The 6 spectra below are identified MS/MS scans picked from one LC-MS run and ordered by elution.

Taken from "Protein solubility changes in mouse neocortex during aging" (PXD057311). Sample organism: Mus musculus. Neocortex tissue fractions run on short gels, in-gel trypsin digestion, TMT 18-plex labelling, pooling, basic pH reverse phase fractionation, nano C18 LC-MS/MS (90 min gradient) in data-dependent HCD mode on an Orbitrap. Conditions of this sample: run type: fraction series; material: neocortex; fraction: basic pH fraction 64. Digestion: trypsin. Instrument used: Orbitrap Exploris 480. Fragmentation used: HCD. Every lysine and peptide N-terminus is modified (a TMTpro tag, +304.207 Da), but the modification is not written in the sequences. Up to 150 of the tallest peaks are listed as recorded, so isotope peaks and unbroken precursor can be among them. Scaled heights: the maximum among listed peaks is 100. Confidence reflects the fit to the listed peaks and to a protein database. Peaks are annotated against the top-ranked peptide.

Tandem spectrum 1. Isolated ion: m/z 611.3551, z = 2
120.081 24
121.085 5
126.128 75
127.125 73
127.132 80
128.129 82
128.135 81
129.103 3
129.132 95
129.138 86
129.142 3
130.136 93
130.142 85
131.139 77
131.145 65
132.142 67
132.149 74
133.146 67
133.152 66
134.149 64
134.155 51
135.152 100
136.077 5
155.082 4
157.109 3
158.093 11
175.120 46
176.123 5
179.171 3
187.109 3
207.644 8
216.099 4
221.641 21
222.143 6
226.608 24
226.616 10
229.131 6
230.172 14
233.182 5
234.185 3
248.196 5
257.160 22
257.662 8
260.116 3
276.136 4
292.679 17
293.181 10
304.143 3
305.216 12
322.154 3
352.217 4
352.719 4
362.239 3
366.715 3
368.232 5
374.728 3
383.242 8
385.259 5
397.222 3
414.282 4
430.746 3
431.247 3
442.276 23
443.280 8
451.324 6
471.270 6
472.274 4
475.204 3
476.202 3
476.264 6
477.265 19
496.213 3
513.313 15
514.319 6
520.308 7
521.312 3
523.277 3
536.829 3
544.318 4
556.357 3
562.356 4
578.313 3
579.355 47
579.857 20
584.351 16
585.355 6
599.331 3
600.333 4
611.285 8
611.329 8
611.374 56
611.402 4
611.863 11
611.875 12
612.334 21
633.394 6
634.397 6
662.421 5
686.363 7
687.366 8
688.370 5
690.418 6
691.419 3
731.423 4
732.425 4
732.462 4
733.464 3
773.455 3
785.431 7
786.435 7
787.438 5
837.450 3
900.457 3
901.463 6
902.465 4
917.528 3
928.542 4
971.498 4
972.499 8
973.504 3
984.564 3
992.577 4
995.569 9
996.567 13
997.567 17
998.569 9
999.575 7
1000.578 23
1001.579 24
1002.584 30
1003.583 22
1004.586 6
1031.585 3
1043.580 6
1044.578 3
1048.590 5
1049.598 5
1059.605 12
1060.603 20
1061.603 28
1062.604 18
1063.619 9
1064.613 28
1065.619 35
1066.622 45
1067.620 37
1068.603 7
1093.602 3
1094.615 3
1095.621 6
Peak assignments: 175.120 is y1, 385.259 is y3, 430.746 is y7^2, 362.239 is b1, 562.356 is b3, 690.418 is b4, 837.450 is b5, 157.109 is y1-18, 158.093 is y1-17, 368.232 is y3-17, 773.455 is b5-64, 662.421 is a4, 579.355 is p-64^2, 305.216 is cleaved tag, 126.128 is tag reporter, 127.125 is tag reporter, 127.132 is tag reporter, 128.129 is tag reporter, 128.135 is tag reporter, 129.132 is tag reporter, 129.138 is tag reporter, 129.142 is tag reporter, 130.136 is tag reporter, 130.142 is tag reporter, 131.139 is tag reporter, 131.145 is tag reporter, 132.142 is tag reporter, 132.149 is tag reporter, 133.146 is tag reporter, 133.152 is tag reporter, 134.149 is tag reporter, 134.155 is tag reporter, 135.152 is tag reporter, 176.123 is y1 M+1, 431.247 is y7^2 M+1, 579.857 is p-64^2 M+1, 691.419 is b4 M+1
Possible peptides: {"GISQM(ox)PLR": 0.90}
PTMs: oxidation on M5
Share of listed intensity explained: 59%
Backbone bonds with an ion: 5 of 7
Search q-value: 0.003
Order taken from the database: I2-S3, P6-L7

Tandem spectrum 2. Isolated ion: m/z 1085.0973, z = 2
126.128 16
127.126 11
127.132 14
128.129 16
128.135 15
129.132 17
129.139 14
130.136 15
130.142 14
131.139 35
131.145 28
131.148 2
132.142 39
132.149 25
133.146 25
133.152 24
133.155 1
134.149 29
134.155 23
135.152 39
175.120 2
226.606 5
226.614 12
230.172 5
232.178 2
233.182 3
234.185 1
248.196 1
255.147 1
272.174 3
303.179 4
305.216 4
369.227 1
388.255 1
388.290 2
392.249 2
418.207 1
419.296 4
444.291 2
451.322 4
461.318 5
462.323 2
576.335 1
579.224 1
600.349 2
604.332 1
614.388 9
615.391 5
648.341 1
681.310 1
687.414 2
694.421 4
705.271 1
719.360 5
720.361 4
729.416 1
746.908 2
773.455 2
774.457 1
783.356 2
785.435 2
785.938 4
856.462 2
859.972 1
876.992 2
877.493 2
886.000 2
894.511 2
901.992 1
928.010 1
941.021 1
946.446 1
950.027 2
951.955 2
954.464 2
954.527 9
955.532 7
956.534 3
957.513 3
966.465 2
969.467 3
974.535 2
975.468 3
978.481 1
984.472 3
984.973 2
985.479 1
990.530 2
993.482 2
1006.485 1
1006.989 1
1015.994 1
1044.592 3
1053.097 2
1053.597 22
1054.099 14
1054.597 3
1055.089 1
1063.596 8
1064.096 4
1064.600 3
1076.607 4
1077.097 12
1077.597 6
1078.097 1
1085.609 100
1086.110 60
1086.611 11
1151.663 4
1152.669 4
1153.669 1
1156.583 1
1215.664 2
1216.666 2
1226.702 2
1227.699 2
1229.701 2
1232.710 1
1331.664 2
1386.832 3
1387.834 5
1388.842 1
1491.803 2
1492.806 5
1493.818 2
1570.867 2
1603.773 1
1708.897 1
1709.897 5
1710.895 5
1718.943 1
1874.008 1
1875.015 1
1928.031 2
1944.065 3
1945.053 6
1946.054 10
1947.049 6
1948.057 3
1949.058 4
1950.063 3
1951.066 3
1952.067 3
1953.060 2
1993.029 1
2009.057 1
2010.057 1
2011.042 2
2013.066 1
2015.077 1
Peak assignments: 451.322 is y1, 614.388 is y2, 729.416 is y3, 954.527 is y5, 1386.832 is y6, 783.356 is b4, 1215.664 is b5, 604.332 is b3-64, 719.360 is b4-64, 1151.663 is b5-64, 648.341 is b6-17^2, 1491.803 is b8-64, 1053.097 is p-64^2, 305.216 is cleaved tag, 126.128 is tag reporter, 127.126 is tag reporter, 127.132 is tag reporter, 128.129 is tag reporter, 128.135 is tag reporter, 129.132 is tag reporter, 129.139 is tag reporter, 130.136 is tag reporter, 130.142 is tag reporter, 131.139 is tag reporter, 131.145 is tag reporter, 131.148 is tag reporter, 132.142 is tag reporter, 132.149 is tag reporter, 133.146 is tag reporter, 133.152 is tag reporter, 133.155 is tag reporter, 134.149 is tag reporter, 134.155 is tag reporter, 135.152 is tag reporter, 615.391 is y2 M+1, 720.361 is b4-64 M+1, 955.532 is y5 M+1, 956.534 is y5 M+2, 1152.669 is b5-64 M+1, 1153.669 is b5-64 M+2, 1216.666 is b5 M+1, 1387.834 is y6 M+1, 1388.842 is y6 M+2
Possible peptides: {"M(ox)SEDKPQDYK": 0.90}
PTMs: oxidation on M1
Share of listed intensity explained: 51%
Backbone bonds with an ion: 5 of 9
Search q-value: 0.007
Order taken from the database: M1-D4, P6-Q7

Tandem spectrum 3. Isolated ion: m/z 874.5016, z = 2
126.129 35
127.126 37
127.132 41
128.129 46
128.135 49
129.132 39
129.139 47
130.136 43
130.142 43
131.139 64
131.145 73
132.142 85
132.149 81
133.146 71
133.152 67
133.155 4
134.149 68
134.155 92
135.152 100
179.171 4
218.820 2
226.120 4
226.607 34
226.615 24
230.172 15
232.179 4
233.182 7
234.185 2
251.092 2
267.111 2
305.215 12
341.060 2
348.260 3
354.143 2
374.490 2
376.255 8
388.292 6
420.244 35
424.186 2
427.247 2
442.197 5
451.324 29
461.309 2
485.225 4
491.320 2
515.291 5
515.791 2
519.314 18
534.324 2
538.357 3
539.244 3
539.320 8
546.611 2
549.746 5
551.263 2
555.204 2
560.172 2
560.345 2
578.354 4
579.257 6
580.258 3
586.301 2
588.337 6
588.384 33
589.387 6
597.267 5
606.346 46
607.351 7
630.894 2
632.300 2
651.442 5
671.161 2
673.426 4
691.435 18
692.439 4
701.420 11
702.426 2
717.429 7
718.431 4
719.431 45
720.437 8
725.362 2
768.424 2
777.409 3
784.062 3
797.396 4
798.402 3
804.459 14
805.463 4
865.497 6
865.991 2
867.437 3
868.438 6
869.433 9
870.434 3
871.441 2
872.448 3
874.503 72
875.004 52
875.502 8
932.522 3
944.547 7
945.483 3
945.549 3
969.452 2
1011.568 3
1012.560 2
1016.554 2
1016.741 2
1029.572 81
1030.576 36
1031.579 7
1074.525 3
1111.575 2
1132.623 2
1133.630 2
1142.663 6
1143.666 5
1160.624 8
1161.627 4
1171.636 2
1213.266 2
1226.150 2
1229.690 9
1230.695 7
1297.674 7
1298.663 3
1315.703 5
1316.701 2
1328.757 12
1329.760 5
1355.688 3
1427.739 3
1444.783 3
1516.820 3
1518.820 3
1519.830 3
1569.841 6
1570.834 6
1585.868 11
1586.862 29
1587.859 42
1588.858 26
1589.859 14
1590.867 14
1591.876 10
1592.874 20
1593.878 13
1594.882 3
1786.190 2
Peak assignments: 451.324 is y1, 588.384 is y2, 717.429 is y3, 804.459 is y4, 932.522 is y5, 1029.572 is y6, 515.291 is y6^2, 1142.663 is y7, 1229.690 is y8, 1328.757 is y9, 420.244 is b1, 519.314 is b2, 606.346 is b3, 719.431 is b4, 944.547 is b6, 1160.624 is b8, 1297.674 is b9, 1011.568 is y6-18, 588.337 is b3-18, 701.420 is b4-18, 491.320 is a2, 578.354 is a3, 691.435 is a4, 1132.623 is a8, 865.497 is p-18^2, 874.503 is p^2, 226.120 is internal-PQ, 267.111 is internal-EH, 354.143 is internal-SEH, 442.197 is internal-PQSE, 579.257 is internal-PQSEH, 305.215 is cleaved tag, 126.129 is tag reporter, 127.126 is tag reporter, 127.132 is tag reporter, 128.129 is tag reporter, 128.135 is tag reporter, 129.132 is tag reporter, 129.139 is tag reporter, 130.136 is tag reporter, 130.142 is tag reporter, 131.139 is tag reporter, 131.145 is tag reporter, 132.142 is tag reporter, 132.149 is tag reporter, 133.146 is tag reporter, 133.152 is tag reporter, 133.155 is tag reporter, 134.149 is tag reporter, 134.155 is tag reporter, 135.152 is tag reporter, 515.791 is y6^2 M+1, 580.258 is internal-PQSEH M+1, 589.387 is y2 M+1, 607.351 is b3 M+1, 692.439 is a4 M+1, 702.426 is b4-18 M+1, 718.431 is y3 M+1, 720.437 is b4 M+1, 805.463 is y4 M+1, 865.991 is p-18^2 M+1, 875.004 is p^2 M+1, 875.502 is p^2 M+2, 945.549 is b6 M+1, 1030.576 is y6 M+1, 1031.579 is y6 M+2, 1133.630 is a8 M+1, 1143.666 is y7 M+1, 1161.627 is b8 M+1, 1230.695 is y8 M+1, 1329.760 is y9 M+1
Possible peptides: {"DVSLPQSEHK": 0.99}
PTMs: only the fixed ones
Share of listed intensity explained: 79%
Backbone bonds with an ion: 9 of 9
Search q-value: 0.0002
Order taken from the database: none

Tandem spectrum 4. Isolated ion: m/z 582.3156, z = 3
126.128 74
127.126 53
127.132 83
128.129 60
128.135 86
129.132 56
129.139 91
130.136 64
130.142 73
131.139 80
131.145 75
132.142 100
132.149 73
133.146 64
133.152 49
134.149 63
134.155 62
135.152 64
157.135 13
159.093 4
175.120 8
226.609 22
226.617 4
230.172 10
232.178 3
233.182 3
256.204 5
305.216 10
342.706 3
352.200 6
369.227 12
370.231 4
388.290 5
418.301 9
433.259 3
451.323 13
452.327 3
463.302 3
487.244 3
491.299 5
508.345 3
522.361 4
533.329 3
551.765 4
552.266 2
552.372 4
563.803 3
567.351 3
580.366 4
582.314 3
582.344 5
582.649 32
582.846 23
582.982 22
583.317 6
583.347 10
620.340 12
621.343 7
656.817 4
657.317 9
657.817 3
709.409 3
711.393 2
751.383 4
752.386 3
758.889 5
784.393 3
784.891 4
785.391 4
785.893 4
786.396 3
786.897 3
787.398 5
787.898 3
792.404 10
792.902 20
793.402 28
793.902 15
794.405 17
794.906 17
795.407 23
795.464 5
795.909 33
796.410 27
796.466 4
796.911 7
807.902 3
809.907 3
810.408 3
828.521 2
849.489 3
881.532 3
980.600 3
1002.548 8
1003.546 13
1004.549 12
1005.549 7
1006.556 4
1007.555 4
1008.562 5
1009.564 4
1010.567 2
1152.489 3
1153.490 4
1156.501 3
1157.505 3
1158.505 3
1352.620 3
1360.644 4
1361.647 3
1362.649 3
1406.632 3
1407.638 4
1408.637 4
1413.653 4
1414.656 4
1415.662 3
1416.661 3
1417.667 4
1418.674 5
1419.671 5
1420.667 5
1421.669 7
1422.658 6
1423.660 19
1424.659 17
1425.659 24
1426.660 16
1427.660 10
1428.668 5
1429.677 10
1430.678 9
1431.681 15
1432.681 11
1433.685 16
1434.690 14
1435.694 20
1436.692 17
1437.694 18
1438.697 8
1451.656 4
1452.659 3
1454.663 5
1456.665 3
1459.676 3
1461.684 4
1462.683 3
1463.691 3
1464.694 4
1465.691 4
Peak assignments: 451.323 is y1, 580.366 is y2, 709.409 is y3, 433.259 is y4^2, 491.299 is b1, 620.340 is b2, 751.383 is b3, 463.302 is a1, 582.314 is p^3, 159.093 is imm W, 305.216 is cleaved tag, 126.128 is tag reporter, 127.126 is tag reporter, 127.132 is tag reporter, 128.129 is tag reporter, 128.135 is tag reporter, 129.132 is tag reporter, 129.139 is tag reporter, 130.136 is tag reporter, 130.142 is tag reporter, 131.139 is tag reporter, 131.145 is tag reporter, 132.142 is tag reporter, 132.149 is tag reporter, 133.146 is tag reporter, 133.152 is tag reporter, 134.149 is tag reporter, 134.155 is tag reporter, 135.152 is tag reporter, 452.327 is y1 M+1, 621.343 is b2 M+1, 752.386 is b3 M+1
Possible peptides: {"WEMEREEK": 0.90}
PTMs: only the fixed ones
Share of listed intensity explained: 60%
Backbone bonds with an ion: 7 of 7
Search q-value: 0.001
Order taken from the database: none

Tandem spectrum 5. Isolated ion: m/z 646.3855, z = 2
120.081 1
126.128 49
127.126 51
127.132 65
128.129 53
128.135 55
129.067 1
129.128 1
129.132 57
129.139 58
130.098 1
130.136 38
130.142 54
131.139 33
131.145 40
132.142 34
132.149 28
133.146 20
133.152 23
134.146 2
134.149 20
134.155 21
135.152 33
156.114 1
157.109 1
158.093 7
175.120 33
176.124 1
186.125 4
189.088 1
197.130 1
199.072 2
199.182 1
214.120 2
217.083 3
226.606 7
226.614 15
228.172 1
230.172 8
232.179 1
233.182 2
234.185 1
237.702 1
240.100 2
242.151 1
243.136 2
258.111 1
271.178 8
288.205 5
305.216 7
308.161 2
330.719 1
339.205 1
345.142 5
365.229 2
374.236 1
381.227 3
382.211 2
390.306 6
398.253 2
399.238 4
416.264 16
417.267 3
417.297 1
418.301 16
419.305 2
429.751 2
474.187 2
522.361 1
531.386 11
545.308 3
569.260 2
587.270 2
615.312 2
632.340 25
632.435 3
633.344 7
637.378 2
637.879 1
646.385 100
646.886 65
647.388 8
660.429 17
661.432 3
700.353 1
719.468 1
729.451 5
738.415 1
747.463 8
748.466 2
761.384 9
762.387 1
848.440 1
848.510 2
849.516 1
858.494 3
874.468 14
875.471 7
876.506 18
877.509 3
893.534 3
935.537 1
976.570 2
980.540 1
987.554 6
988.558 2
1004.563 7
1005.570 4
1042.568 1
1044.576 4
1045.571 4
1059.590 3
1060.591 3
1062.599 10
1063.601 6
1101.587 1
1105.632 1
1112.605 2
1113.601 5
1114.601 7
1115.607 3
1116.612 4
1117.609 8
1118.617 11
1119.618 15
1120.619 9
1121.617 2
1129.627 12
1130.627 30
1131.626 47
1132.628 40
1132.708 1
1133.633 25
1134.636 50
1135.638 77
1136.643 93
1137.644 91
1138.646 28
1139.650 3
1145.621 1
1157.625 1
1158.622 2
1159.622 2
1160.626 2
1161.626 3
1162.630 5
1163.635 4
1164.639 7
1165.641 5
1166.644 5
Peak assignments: 175.120 is y1, 288.205 is y2, 416.264 is y3, 545.308 is y4, 632.340 is y5, 761.384 is y6, 874.468 is y7, 418.301 is b1, 531.386 is b2, 660.429 is b3, 747.463 is b4, 876.506 is b5, 1004.563 is b6, 157.109 is y1-18, 158.093 is y1-17, 271.178 is y2-17, 398.253 is y3-18, 399.238 is y3-17, 615.312 is y5-17, 308.161 is y5-17^2, 729.451 is b4-18, 858.494 is b5-18, 390.306 is a1, 632.435 is a3, 719.468 is a4, 848.510 is a5, 976.570 is a6, 637.378 is p-18^2, 646.385 is p^2, 345.142 is internal-SEQ, 474.187 is internal-ESEQ, 305.216 is cleaved tag, 126.128 is tag reporter, 127.126 is tag reporter, 127.132 is tag reporter, 128.129 is tag reporter, 128.135 is tag reporter, 129.128 is tag reporter, 129.132 is tag reporter, 129.139 is tag reporter, 130.136 is tag reporter, 130.142 is tag reporter, 131.139 is tag reporter, 131.145 is tag reporter, 132.142 is tag reporter, 132.149 is tag reporter, 133.146 is tag reporter, 133.152 is tag reporter, 134.146 is tag reporter, 134.149 is tag reporter, 134.155 is tag reporter, 135.152 is tag reporter, 176.124 is y1 M+1, 417.267 is y3 M+1, 419.305 is b1 M+1, 633.344 is y5 M+1, 637.879 is p-18^2 M+1, 646.886 is p^2 M+1, 647.388 is p^2 M+2, 661.432 is b3 M+1, 748.466 is b4 M+1, 762.387 is y6 M+1, 849.516 is a5 M+1, 875.471 is y7 M+1, 877.509 is b5 M+1, 1005.570 is b6 M+1
Possible peptides: {"LLESEQLR": 0.99}
PTMs: only the fixed ones
Share of listed intensity explained: 62%
Backbone bonds with an ion: 7 of 7
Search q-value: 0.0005
Order taken from the database: none

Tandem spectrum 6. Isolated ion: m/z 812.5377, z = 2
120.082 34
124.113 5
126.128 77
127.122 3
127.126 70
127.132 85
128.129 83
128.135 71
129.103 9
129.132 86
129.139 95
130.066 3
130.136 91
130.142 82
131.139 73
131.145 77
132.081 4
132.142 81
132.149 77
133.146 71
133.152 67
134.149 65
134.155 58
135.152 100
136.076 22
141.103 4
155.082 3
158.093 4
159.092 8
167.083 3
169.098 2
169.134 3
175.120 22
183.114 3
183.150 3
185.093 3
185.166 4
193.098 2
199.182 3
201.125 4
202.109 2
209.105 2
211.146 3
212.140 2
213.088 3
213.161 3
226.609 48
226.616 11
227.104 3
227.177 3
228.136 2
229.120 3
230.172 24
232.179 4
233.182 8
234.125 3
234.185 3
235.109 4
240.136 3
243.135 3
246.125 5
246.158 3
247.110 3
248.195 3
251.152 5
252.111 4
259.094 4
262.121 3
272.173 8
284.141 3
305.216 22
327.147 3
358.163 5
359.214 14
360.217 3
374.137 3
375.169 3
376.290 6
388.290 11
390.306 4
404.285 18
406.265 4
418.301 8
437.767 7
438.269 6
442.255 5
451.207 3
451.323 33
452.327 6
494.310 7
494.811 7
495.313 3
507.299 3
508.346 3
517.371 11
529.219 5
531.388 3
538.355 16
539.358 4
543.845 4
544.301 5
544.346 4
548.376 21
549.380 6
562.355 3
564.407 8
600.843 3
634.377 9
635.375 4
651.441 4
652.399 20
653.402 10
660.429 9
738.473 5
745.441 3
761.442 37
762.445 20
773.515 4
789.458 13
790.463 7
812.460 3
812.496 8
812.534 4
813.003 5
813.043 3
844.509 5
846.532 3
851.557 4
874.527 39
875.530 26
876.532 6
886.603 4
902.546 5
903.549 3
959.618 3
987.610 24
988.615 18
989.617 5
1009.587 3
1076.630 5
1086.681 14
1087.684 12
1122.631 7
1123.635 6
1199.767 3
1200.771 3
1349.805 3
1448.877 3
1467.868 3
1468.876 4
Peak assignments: 451.323 is y1, 564.407 is y2, 651.441 is y3, 738.473 is y4, 851.557 is y5, 418.301 is b1, 531.388 is b2, 660.429 is b3, 773.515 is b4, 886.603 is b5, 390.306 is a1, 812.534 is p^2, 305.216 is cleaved tag, 126.128 is tag reporter, 127.122 is tag reporter, 127.126 is tag reporter, 127.132 is tag reporter, 128.129 is tag reporter, 128.135 is tag reporter, 129.132 is tag reporter, 129.139 is tag reporter, 130.136 is tag reporter, 130.142 is tag reporter, 131.139 is tag reporter, 131.145 is tag reporter, 132.142 is tag reporter, 132.149 is tag reporter, 133.146 is tag reporter, 133.152 is tag reporter, 134.149 is tag reporter, 134.155 is tag reporter, 135.152 is tag reporter, 452.327 is y1 M+1
Possible peptides: {"ILEIISSLK": 0.90}
PTMs: only the fixed ones
Share of listed intensity explained: 64%
Backbone bonds with an ion: 8 of 8
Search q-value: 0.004
Order taken from the database: none